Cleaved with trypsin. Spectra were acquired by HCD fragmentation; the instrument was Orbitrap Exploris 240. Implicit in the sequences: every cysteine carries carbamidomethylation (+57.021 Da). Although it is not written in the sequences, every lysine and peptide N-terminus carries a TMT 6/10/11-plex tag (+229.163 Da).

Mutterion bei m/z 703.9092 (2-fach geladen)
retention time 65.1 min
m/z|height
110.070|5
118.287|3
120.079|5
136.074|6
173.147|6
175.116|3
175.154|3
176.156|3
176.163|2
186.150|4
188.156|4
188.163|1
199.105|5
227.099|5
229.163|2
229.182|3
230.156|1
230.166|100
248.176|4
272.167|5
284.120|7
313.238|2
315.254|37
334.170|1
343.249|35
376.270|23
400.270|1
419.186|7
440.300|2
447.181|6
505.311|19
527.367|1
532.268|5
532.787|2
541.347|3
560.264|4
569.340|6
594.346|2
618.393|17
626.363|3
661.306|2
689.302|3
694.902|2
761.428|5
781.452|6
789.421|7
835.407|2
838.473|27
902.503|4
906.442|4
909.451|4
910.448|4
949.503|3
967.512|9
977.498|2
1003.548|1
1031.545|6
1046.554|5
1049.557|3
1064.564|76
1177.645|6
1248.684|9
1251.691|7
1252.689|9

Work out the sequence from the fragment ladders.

A precursor at m/z 703.9092 with charge 2+ means a neutral mass of 1405.804 Da.

Series: y; read from: C-terminus; start: water plus a proton (19.018):
y1 376.270: +357.252 = K(+229.16)
y2 505.311: +129.041 = E
y3 618.393: +113.082 = L/I
y4 781.452: +163.059 = Y
y5 838.473: +57.021 = G
y6 967.512: +129.039 = E
y7 1064.564: +97.052 = P
Remaining mass between the last y ion and MH+: 342.25 = L/I with the terminal +229.16

In the b series, reading runs from the N-terminus and begins at a proton (1.007):
b1 343.249: +342.242 = L/I with the terminal +229.16
b2 440.300: +97.051 = P
b3 569.340: +129.040 = E
b4 626.363: +57.023 = G
b5 789.421: +163.058 = Y
b6 902.503: +113.082 = L/I
b7 1031.545: +129.042 = E
Last b ion to whole peptide (MH+, less water): 357.26 = K(+229.16)

Record: peptide LPEGYLEK, matched; mass 1405.822 Da, calculated. The ladders do not distinguish L from I.

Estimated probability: 99%
Matched peaks: 376.27 is y1; 505.31 is y2; 618.39 is y3; 781.45 is y4; 838.47 is y5; 967.51 is y6; 1064.56 is y7; 532.79 is y7^2+; 343.25 is b1; 440.30 is b2; 569.34 is b3; 626.36 is b4; 789.42 is b5; 902.50 is b6; 1031.55 is b7; 949.50 is y6-18; 1046.55 is y7-18; 315.25 is a1; 541.35 is a3; 761.43 is a5; 1003.55 is a7; 694.90 is precursor-18^2+; 199.11 is internal PE-28; 227.10 is internal PE; 284.12 is internal PEG; 334.17 is internal GYL; 447.18 is internal PEGY; 560.26 is internal PEGYL; 689.30 is internal PEGYLE; 136.07 is immonium Y; 230.17 is intact tag